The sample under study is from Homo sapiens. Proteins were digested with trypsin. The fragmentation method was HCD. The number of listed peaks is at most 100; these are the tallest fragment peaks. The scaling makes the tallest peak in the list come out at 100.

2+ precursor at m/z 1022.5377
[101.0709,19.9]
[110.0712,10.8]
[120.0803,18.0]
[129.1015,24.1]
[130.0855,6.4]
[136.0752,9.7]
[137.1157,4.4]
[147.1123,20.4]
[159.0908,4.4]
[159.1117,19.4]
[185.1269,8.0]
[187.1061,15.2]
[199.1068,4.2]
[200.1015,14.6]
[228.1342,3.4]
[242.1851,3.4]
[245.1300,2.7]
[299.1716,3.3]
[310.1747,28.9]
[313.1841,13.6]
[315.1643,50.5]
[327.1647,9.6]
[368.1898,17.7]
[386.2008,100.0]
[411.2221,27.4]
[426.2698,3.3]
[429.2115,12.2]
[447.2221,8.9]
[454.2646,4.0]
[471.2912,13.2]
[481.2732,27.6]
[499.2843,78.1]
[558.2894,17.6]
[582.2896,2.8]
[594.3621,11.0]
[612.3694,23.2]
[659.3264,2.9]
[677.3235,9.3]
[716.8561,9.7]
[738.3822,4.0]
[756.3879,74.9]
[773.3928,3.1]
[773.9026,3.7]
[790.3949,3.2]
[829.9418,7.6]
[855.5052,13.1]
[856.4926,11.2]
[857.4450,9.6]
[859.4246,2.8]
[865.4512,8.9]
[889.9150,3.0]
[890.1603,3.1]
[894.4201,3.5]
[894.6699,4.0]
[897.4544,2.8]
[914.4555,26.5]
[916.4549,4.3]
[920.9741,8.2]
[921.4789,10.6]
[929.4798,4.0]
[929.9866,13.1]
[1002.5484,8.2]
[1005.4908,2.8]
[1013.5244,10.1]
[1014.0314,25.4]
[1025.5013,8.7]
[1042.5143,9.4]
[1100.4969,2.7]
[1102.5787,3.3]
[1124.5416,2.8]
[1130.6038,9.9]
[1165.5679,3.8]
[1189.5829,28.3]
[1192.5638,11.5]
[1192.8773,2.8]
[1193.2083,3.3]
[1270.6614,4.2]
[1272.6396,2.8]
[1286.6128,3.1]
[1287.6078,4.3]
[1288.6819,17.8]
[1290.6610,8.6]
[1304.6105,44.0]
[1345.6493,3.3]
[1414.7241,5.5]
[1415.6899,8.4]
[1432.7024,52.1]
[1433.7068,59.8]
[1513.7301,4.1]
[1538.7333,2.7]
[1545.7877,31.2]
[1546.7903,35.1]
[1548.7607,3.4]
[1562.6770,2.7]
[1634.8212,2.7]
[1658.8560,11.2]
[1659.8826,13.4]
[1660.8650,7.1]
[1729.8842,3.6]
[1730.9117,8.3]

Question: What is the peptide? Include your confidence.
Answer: SVQALIKDFQGTPTFTYK, probability 99%

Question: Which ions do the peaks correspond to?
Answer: imm. Q 101.07 | imm. F 120.08 | y1-H2O 129.10 | y1-NH3 130.09 | imm. Y 136.08 | y1 147.11 | a2 159.11 | int. AL 185.13 | b2 187.11 | int. TP 199.11 | int. QA 200.10 | int. VQ 228.13 | int. IK 242.19 | int. VQA 299.17 | y2 310.17 | int. QAL 313.18 | b3 315.16 | b4-H2O 368.19 | b4 386.20 | y3 411.22 | int. QALI 426.27 | int. TPTF 447.22 | a5 471.29 | b5-H2O 481.27 | b5 499.28 | y4 558.29 | b6-H2O 594.36 | b6 612.37 | y12^2 716.86 | y6-H2O 738.38 | y6 756.39 | y13^2 773.39 | y14^2 829.94 | y7 857.45 | y15^2 865.45 | y8 914.46 | y16-NH3^2 920.97 | y16-NH3^2+i 921.48 | y16^2 929.48 | b9 1002.55 | p-H2O^2 1013.52 | p-NH3^2 1014.03 | y9 1042.51 | b10 1130.60 | y10 1189.58 | b12-H2O 1270.66 | y11-H2O 1286.61 | y11-H2O+i 1287.61 | b12 1288.68 | y11 1304.61 | y12-NH3 1415.69 | y12 1432.70 | y12+i 1433.71 | y13 1545.79 | y13+i 1546.79 | y14 1658.86